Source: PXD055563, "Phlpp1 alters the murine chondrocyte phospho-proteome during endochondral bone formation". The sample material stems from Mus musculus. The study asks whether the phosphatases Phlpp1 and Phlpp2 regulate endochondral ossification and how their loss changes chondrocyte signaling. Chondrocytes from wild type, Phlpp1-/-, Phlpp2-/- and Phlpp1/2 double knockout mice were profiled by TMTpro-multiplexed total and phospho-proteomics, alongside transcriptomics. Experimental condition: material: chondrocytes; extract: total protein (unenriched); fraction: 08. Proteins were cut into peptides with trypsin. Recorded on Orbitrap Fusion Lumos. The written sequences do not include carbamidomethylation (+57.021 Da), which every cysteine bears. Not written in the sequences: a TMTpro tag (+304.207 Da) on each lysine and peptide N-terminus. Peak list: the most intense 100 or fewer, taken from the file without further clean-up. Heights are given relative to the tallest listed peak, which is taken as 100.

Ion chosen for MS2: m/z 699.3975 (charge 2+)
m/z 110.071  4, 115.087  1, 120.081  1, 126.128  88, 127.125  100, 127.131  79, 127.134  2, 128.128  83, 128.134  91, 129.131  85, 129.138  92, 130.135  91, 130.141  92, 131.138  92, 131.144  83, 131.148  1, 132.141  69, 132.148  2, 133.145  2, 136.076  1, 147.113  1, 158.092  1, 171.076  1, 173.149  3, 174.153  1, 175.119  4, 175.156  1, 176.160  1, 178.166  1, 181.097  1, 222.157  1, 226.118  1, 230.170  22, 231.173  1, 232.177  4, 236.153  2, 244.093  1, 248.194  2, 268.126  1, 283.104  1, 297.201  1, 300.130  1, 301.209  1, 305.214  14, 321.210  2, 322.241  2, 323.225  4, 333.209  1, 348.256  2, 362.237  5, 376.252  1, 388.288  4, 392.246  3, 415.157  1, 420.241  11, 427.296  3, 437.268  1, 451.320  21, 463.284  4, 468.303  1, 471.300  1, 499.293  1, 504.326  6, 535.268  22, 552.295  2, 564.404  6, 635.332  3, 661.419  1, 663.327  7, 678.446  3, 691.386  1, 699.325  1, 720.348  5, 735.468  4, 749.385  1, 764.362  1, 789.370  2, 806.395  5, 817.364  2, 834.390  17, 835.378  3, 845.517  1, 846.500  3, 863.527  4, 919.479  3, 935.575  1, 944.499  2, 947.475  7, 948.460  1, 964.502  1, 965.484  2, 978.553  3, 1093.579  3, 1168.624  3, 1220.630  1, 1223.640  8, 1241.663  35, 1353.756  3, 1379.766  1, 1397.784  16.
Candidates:
* DDQGNLK	confident, 99%
Modified residues: only the fixed ones
Molecular formula: C47[13C]14H102N12[15N]4O20
Share of listed intensity explained: 88%
Residues whose order the peaks leave open: none
Identified fragments:
m/z 126.128: reporter
m/z 127.125: reporter
m/z 127.131: reporter
m/z 127.134: reporter
m/z 128.128: reporter
m/z 128.134: reporter
m/z 129.131: reporter
m/z 129.138: reporter
m/z 130.135: reporter
m/z 130.141: reporter
m/z 131.138: reporter
m/z 131.144: reporter
m/z 131.148: reporter
m/z 132.141: reporter
m/z 132.148: reporter
m/z 133.145: reporter
m/z 300.130: int. QGN
m/z 305.214: whole tag
m/z 392.246: a1
m/z 415.157: int. DQGN
m/z 420.241: b1
m/z 451.320: y1
m/z 535.268: b2
m/z 564.404: y2
m/z 635.332: a3
m/z 661.419: y3-NH3
m/z 663.327: b3
m/z 678.446: y3
m/z 720.348: b4
m/z 735.468: y4
m/z 806.395: a5
m/z 817.364: b5-NH3
m/z 834.390: b5
m/z 846.500: y5-NH3
m/z 863.527: y5
m/z 919.479: a6
m/z 947.475: b6
m/z 978.553: y6
m/z 1397.784: parent